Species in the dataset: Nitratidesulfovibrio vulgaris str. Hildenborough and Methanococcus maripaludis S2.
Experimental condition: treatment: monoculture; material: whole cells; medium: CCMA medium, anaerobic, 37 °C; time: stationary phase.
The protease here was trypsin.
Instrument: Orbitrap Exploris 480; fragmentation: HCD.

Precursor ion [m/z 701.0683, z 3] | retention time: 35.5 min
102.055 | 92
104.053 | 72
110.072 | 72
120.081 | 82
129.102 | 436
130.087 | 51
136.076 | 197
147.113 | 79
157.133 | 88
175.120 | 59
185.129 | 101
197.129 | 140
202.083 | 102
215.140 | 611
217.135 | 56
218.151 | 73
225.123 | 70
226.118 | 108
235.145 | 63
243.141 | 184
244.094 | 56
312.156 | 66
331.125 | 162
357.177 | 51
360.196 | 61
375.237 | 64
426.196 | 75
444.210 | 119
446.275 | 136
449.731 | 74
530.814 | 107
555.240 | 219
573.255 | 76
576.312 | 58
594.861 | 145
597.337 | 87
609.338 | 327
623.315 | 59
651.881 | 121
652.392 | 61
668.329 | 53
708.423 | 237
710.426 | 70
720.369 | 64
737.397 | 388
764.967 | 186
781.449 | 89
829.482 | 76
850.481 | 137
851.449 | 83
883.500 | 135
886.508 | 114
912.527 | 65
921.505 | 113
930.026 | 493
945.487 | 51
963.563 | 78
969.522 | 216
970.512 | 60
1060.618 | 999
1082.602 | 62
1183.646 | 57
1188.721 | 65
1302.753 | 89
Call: EISNELLNKPLIQYAISR (fairly high)
Explained intensity: 68% | Backbone bonds with an ion: 15 of 17 | Precursor neutral mass: 2100.183 Da | Order not fixed by the main ion series: E1-I2, I16-S17
Fragment annotation: y1 175.12 | y3 375.24 | y4 446.28 | y5 609.34 | y6 737.40 | y7 850.48 | y8 963.56 | y9 1060.62 | y9++ 530.81 | y10 1188.72 | y10++ 594.86 | y11 1302.75 | y11++ 651.88 | y12++ 708.42 | y13++ 764.97 | y14++ 829.48 | y15++ 886.51 | y16++ 930.03 | b4 444.21 | b5 573.26 | y6-NH3 720.37 | y6-H2O++ 360.20 | y16-NH3++ 921.51 | b2-H2O 225.12 | b3-H2O 312.16 | b4-H2O 426.20 | b5-H2O 555.24 | b6-H2O 668.33 | a1 102.06 | a2 215.14 | int. SN 202.08 | int. NE 244.09 | int. SNE 331.13 | int. NEL 357.18 | imm. Y 136.08
Looks chimeric with: IAEEFKNDKPFEGLTIGMALHLEAK/4 at m/z 701.12, with y1 147.11 | b2 185.13 | y2 218.15 | y5 597.34 | y6 710.43 | y9 969.52 | y10 1082.60